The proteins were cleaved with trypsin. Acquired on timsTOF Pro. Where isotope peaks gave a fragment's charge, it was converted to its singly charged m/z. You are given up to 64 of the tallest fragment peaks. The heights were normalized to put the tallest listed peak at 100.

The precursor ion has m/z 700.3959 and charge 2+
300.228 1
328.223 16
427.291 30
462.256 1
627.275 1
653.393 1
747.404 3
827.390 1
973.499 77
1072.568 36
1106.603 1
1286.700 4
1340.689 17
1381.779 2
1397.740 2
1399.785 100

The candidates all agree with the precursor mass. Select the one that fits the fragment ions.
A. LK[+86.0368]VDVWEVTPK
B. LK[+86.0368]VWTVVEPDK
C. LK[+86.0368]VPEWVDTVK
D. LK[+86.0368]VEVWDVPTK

Choice C (LK[+86.0368]VPEWVDTVK). In terms of matched b and y ions, the counts are 5 for A, 5 for B, 8 for C and 5 for D.

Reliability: high
Peaks accounted for: y4 at 462.256, y6 at 747.404, y8 at 973.499, y9 at 1072.568, y10 at 1286.700, b2 at 328.223, b3 at 427.291, b5 at 653.393, a2 at 300.228, precursor at 1399.785, internal-PEWVD at 627.275